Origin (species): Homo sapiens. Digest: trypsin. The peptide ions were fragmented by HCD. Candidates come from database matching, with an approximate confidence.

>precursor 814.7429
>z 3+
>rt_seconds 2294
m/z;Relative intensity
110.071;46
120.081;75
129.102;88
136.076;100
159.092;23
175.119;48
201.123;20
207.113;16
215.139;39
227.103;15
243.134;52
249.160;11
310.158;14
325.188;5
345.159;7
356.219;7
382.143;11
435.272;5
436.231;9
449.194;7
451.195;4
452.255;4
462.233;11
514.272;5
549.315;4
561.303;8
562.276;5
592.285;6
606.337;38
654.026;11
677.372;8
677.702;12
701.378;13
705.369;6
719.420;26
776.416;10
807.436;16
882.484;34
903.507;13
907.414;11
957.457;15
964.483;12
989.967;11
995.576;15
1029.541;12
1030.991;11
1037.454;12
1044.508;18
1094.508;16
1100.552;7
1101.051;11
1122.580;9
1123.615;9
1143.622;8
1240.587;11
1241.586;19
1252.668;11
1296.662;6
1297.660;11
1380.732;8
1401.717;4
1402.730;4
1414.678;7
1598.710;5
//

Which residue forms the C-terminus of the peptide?
The residue is arginine (R).

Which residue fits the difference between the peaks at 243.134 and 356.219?
The peaks are 113.085 apart, matching leucine or isoleucine (L/I) with residue mass 113.084.

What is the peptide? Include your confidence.
IELC(+57.02)AMSEKQEQLYLGLFNR (very strong, 99%)

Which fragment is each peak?
120.081 imm(F), 136.076 imm(Y), 175.119 y1, 215.139 a2, 243.134 b2, 345.159 internal LC(+57.02)A, 356.219 b3, 436.231 y3, 549.315 y4, 606.337 y5, 719.420 y6, 882.484 y7, 995.576 y8, 1100.552 y18++, 1101.051 y18++ 13C, 1123.615 y9, 1252.668 y10, 1380.732 y11

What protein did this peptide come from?
SWI/SNF-related matrix-associated actin-dependent regulator of chromatin subfamily A containing DEAD/H box 1 (SMARCAD1, Q9H4L7), residues 738 to 757.

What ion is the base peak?
The peak at m/z 136.076 is imm(Y): the immonium ion of tyrosine.

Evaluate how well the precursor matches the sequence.
Against the calculated m/z of 814.7434, the error is -0.6 ppm.